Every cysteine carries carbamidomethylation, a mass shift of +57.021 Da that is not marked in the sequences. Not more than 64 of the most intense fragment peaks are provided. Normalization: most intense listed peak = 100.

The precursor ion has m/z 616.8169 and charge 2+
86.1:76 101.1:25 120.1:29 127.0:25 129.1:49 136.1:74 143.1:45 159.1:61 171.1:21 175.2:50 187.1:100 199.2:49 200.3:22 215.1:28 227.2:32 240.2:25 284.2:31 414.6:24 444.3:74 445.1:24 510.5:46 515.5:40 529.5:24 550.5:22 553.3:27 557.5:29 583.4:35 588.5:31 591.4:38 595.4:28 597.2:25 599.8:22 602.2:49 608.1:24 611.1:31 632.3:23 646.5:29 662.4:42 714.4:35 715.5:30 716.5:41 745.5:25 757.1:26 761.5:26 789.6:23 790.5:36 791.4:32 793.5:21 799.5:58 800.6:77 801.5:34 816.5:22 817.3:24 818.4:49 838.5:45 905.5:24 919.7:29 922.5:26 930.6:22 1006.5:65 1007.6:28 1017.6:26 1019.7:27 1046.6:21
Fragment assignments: 175.2 y1, 444.3 y4, 591.4 y5, 662.4 y6, 790.5 y7, 905.5 y8, 1006.5 y9, 227.2 b2, 789.6 b7, 553.3 b5-18, 199.2 a2, 761.5 a7, 608.1 precursor-18(2+), 120.1 Imm-F, 445.1 y4 M+1, 1007.6 y9 M+1
Rank 1: LLTDQAFPGDR 99%
Elemental formula: C54H85N15O18
Theoretical neutral mass: 1231.6197 Da
Bond coverage: 7 of 10
Neutral mass: 1231.619 Da

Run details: The material is from Toxoplasma gondii. The protease here was trypsin. MS used: Orbitrap Eclipse. Fragment masses are of low resolution, good to about 0.5 m/z.